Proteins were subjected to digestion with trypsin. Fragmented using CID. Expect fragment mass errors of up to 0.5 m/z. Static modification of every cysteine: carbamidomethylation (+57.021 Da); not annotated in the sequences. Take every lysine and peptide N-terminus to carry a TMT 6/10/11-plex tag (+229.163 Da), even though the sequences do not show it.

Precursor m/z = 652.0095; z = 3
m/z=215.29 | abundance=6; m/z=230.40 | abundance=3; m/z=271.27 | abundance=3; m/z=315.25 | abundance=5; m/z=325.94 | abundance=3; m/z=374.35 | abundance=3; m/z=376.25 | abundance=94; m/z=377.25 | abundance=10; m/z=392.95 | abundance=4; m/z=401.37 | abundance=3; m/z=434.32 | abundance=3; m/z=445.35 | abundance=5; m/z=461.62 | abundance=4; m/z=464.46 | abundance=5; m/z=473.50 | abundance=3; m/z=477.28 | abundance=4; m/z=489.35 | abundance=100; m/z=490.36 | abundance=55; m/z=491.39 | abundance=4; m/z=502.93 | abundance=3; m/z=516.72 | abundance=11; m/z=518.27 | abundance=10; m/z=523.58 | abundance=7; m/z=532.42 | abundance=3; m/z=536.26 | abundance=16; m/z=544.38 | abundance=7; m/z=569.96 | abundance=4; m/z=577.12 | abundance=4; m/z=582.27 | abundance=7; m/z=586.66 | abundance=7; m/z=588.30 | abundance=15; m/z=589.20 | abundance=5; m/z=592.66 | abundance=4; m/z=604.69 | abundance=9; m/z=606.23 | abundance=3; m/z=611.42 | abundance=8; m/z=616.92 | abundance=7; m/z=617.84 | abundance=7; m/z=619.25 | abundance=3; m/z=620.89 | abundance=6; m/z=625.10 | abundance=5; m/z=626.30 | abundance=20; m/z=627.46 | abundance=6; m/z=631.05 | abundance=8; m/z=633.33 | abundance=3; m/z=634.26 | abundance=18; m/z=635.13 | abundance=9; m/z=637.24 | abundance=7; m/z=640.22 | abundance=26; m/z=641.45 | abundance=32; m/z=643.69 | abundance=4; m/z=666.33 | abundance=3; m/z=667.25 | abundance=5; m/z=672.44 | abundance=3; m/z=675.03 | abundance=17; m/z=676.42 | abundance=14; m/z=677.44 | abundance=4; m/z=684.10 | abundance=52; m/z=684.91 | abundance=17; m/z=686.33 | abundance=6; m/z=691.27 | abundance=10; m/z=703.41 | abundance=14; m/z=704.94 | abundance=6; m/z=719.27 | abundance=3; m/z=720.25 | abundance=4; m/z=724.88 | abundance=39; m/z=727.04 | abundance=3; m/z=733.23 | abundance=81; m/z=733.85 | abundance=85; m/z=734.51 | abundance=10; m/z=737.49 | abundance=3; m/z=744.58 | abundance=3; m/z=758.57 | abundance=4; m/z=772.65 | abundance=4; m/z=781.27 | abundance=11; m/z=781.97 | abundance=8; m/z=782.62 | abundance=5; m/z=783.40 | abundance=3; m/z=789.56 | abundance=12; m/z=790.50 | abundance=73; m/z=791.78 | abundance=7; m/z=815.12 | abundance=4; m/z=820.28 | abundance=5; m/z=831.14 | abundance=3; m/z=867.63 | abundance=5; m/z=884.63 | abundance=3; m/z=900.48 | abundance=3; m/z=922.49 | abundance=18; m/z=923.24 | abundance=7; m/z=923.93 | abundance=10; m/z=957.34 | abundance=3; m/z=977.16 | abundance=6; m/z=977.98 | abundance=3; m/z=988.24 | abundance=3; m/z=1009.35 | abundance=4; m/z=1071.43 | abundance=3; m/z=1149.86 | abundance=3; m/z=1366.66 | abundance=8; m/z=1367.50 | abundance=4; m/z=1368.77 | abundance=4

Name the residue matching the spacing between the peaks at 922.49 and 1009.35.
Gap: 86.86 | Match: serine (S) | Residue mass: 87.03

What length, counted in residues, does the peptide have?
A total of 12 residues.

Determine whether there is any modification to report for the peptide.
Negative.

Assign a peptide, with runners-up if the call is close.
PYWDMSNQDVIK
How sure: near certain

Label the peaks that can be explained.
376.25 y1
377.25 y1 13C
473.50 y6^2
489.35 y2
516.72 y7^2
582.27 y8^2
588.30 y3
589.20 y3 13C
626.30 b8^2
640.22 y9^2
675.03 b9-18^2
676.42 b3
677.44 b3 13C
684.10 b9^2
703.41 y4
733.23 b10^2 or y10^2
781.27 b11-18^2 or b11-17^2
922.49 b5
1009.35 b6
1366.66 b9
1367.50 b9 13C

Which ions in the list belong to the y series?
y1, y2, y3, y4, y6, y7, y8 and y9.